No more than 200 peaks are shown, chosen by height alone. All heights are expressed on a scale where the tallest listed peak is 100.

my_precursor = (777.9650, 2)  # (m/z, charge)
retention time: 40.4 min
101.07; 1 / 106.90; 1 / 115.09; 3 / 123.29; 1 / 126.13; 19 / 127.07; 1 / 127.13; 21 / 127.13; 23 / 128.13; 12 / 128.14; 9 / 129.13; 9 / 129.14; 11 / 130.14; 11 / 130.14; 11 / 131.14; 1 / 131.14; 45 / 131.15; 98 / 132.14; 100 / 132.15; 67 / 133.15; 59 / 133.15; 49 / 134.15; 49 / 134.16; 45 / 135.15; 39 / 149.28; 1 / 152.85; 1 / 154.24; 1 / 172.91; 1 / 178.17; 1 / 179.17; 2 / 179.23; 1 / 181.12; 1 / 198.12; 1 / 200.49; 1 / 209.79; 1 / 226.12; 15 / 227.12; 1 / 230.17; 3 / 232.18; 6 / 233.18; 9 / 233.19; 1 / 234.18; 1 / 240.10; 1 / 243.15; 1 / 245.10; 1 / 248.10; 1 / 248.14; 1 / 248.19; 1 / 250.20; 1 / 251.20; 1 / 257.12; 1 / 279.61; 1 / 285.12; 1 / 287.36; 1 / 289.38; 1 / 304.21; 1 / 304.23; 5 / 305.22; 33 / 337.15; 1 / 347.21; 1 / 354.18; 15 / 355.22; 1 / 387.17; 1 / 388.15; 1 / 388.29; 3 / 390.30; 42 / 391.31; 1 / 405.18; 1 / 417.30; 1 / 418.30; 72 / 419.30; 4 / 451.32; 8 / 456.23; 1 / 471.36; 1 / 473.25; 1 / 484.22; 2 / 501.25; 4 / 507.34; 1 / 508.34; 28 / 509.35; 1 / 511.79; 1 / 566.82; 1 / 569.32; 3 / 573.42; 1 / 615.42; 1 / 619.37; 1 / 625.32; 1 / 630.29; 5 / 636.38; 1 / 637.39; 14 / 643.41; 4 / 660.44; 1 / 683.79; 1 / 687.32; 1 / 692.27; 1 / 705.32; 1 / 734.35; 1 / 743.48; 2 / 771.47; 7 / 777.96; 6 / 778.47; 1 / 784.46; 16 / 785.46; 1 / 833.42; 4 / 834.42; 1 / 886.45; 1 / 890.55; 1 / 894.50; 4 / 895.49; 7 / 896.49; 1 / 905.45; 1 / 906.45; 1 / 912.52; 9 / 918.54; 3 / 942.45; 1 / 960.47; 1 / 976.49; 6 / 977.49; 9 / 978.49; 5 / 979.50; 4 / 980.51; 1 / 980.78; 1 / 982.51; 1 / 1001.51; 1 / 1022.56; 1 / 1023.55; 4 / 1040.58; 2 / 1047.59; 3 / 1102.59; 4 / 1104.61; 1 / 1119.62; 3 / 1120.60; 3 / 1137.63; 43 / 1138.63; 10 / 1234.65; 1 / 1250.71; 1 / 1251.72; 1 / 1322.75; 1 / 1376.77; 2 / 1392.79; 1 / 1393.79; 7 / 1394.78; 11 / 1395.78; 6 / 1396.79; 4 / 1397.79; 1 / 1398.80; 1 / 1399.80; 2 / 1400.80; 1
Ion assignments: 451.32 = y1 +K[+304.2071] | 508.34 = y2 +G | 637.39 = y3 +E | 784.46 = y4 +F | 912.52 = y5 +Q | 1040.58 = y6 +Q | 1137.63 = y7 +P | 569.32 = y7^2 | 418.30 = b1 +[+304.2071]-L | 643.41 = b3 +PQ | 771.47 = b4 +Q | 918.54 = b5 +F | 1047.59 = b6 +E | 1104.61 = b7 +G | 619.37 = y3-H2O | 894.50 = y5-H2O | 895.49 = y5-NH3 | 1022.56 = y6-H2O | 1023.55 = y6-NH3 | 511.79 = y6-H2O^2 | 1119.62 = y7-H2O | 1120.60 = y7-NH3 | 390.30 = a1 | 615.42 = a3 | 743.48 = a4 | 890.55 = a5 | 777.96 = prec^2 | 198.12 = int. PQ-CO | 226.12 = int. PQ | 257.12 = int. QQ | 354.18 = int. PQQ | 387.17 = int. QFE-H2O | 405.18 = int. QFE | 501.25 = int. PQQF | 630.29 = int. PQQFE | 687.32 = int. PQQFEG | 101.07 = imm. Q | 305.22 = cleaved tag | 126.13 = tag reporter | 127.13 = tag reporter | 127.13 = tag reporter | 128.13 = tag reporter | 128.14 = tag reporter | 129.13 = tag reporter | 129.14 = tag reporter | 130.14 = tag reporter | 130.14 = tag reporter | 131.14 = tag reporter | 131.14 = tag reporter | 131.15 = tag reporter | 132.14 = tag reporter | 132.15 = tag reporter | 133.15 = tag reporter | 133.15 = tag reporter | 134.15 = tag reporter | 134.16 = tag reporter | 135.15 = tag reporter | 227.12 = int. PQ isotope | 391.31 = a1 isotope | 419.30 = b1 isotope | 509.35 = y2 isotope | 778.47 = prec^2 isotope | 785.46 = y4 isotope | 896.49 = y5-NH3 isotope | 1138.63 = y7 isotope
Best hit: [+304.2071]-LPQQFEGK[+304.2071] (very strong)
Modifications: a TMTpro tag on the N-terminus and a TMTpro tag on K8
Formula: C59[13C]14H117N13[15N]4O19
Calculated mass: 1553.9063 Da
Error: +5.9 ppm
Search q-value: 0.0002

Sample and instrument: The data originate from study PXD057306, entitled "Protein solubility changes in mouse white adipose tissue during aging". The sample under study is from Mus musculus. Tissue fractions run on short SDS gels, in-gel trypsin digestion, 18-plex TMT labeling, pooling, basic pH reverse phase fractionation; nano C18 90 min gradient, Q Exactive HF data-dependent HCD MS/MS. Recorded for this sample: run type: fraction series; material: white adipose tissue; fraction: basic pH reverse phase fraction 34. The digestion used trypsin. The mass spectrometer used was Q Exactive HF, with HCD as the fragmentation method.